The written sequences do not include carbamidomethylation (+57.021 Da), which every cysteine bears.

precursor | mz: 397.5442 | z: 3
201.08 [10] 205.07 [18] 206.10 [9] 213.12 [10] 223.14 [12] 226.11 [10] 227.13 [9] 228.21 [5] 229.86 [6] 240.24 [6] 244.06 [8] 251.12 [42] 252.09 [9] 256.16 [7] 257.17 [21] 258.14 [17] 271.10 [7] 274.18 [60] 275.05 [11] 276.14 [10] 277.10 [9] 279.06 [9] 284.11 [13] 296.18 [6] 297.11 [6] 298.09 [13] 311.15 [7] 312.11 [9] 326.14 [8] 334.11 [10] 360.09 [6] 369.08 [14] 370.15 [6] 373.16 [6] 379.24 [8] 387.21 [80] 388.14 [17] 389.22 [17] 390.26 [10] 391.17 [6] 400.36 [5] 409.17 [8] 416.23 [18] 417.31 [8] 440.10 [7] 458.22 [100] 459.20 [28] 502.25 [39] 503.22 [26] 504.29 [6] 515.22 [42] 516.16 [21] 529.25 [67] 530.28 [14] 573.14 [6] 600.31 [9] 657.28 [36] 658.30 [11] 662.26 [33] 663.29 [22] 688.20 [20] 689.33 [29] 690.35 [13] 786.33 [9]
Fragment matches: 274.18 (y2 +VR), 387.21 (y3 +I), 458.22 (y4 +A), 529.25 (y5 +A), 600.31 (y6 +A), 657.28 (y7 +G), 205.07 (b2 +GF), 334.11 (b3 +E), 296.18 (b6²⁺ +AEG), 662.26 (b7 +A), 256.16 (y2-H2O), 573.14 (b6-H2O), 786.33 (y8 or b9-H2O), 388.14 (y3 13C), 530.28 (y5 13C), 658.30 (y7 13C)
Top hit: GFEAEGAAAIVR
Match confidence: 99%
Also possible: -
Intensity explained: 43%
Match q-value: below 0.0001
Protein's organism: Bacillus subtilis
Order not shown by the fragments: G1-F2, A4-E5, V11-R12

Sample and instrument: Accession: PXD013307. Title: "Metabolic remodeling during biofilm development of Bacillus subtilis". The origin of the sample is Bacillus subtilis subsp. subtilis NCIB 3610 = ATCC 6051 = DSM 10. Sample details: strain: NCIB 3610; material: pellicle biofilm cells; time: 32 h. Cleaved with trypsin. Fragmentation | HCD. MS2 resolution: low (0.5 m/z tolerance).